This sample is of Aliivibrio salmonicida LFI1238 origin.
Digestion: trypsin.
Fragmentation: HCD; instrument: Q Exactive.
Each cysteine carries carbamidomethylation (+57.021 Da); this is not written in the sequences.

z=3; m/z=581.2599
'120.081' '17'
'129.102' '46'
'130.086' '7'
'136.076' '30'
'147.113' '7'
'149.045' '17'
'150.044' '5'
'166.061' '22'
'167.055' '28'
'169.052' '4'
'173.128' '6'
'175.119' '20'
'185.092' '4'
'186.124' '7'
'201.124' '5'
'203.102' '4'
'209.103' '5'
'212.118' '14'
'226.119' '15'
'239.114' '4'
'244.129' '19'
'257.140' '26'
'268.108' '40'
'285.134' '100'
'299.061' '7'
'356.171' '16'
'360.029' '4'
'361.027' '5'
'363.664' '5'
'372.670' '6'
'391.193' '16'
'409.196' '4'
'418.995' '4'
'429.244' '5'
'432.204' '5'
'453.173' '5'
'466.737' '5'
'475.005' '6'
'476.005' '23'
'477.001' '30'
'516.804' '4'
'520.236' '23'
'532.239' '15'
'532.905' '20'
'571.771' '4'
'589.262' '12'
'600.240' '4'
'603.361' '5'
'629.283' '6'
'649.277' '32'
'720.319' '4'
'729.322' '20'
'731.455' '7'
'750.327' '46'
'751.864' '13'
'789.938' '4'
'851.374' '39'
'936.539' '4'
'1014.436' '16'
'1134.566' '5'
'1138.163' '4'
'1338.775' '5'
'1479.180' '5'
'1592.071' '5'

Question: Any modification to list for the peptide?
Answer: No, nothing to report.

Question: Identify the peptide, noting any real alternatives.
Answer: FHAEDKYTTEESER
Probability: 99%
Other contenders: none

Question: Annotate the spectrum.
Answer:
* 285.134 = b2
* 750.327 = y6
* 851.374 = y7
* 649.277 = y5
* 136.076 = imm. Y
* 257.140 = a2
* 520.236 = y4
* 729.322 = y12²⁺
* 175.119 = y1
* 244.129 = int DK
* 120.081 = imm. F
* 391.193 = y3
* 1014.436 = y8
* 356.171 = b3
* 532.239 = y13³⁺
* 629.283 = y10²⁺
* 209.103 = int HA
* 453.173 = int HAED
* 720.319 = y12-H2O²⁺
* 571.771 = y9²⁺
* 203.102 = int TT
* 185.092 = int TT-H2O
* 600.240 = b5